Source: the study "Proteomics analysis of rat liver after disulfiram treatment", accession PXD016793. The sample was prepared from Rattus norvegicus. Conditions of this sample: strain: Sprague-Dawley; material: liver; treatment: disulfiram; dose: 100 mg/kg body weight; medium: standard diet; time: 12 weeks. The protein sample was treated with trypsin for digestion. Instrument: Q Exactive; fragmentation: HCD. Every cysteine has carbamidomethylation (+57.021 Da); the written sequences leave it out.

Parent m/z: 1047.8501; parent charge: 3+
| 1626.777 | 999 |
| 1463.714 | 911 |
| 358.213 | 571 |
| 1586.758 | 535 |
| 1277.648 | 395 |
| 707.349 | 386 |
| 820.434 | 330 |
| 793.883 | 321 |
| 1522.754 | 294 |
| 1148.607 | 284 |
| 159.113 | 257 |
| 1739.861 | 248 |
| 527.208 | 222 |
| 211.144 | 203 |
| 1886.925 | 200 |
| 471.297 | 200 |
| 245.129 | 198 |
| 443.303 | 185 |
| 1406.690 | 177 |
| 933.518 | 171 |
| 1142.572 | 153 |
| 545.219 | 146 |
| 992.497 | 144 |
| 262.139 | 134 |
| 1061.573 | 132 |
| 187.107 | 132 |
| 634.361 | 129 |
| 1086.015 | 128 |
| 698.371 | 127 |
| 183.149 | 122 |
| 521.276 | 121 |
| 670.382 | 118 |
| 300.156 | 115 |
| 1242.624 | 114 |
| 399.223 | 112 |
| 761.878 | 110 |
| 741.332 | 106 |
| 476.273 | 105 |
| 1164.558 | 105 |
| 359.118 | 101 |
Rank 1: SVDDAGITVIGELGLDPGLDHMLAM(+15.99)ETIDK [toss-up, 45%] / SVDDAGITVIGELGLDPGLDHM(+15.99)LAMETIDK [toss-up, 45%]
Measured neutral mass: 3140.528 Da
Peak annotations, assuming the first:
159.113 → a2+
187.107 → b2+
262.139 → y2+
300.156 → int IGE
359.118 → int DDAG
399.223 → int VIGE
476.273 → y4+
527.208 → b6-H2O+
545.219 → b6+
741.332 → b8-H2O+
761.878 → y14-CH4SO++
793.883 → y14++
1086.015 → y20++
1142.572 → y21++
1242.624 → y23++
1522.754 → y14-CH4SO+
1586.758 → y14+